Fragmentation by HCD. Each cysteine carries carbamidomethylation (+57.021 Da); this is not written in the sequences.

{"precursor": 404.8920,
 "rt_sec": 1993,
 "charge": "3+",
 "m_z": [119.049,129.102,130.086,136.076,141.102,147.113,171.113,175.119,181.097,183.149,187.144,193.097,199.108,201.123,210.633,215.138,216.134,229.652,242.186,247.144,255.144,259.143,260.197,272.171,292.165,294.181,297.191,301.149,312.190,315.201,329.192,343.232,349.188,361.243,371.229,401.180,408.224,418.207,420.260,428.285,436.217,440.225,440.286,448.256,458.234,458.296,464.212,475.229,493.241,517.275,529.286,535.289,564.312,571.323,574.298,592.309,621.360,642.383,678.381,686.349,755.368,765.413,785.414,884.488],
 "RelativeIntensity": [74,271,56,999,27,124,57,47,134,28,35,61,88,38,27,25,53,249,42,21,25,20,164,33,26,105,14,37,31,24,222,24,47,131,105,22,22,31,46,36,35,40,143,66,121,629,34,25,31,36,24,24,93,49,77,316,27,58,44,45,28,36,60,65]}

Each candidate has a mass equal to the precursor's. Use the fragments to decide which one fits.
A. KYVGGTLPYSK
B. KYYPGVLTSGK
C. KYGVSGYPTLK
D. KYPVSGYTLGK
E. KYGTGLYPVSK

Result: C, KYGVSGYPTLK. How many b and y ions match? 5 for A, 2 for B, 14 for C, 2 for D and 3 for E.

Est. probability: 0.99
Interpreted peaks:
* 136.076 = imm. Y
* 458.296 = y4
* 592.309 = b6
* 129.102 = y1-H2O
* 229.652 = y4^2
* 260.197 = y2
* 440.286 = y4-H2O
* 181.097 = internal-PT-H2O
* 361.243 = y3
* 147.113 = y1
* 294.181 = internal-PTL-H2O
* 564.312 = a6
* 199.108 = internal-PT
* 574.298 = b6-H2O
* 448.256 = b4
* 171.113 = internal-PT-CO
* 130.086 = y1-NH3
* 349.188 = b3
* 420.260 = a4
* 678.381 = y6
* 242.186 = y2-H2O
* 301.149 = internal-GVSG
* 517.275 = b5-H2O
* 765.413 = y7
* 187.144 = internal-TL-CO
* 418.207 = b8-NH3^2
* 312.190 = internal-PTL
* 755.368 = b7
* 621.360 = y5
* 292.165 = b2
* 215.138 = internal-TL
* 535.289 = b5
* 343.232 = y3-H2O
* 259.143 = b5-H2O^2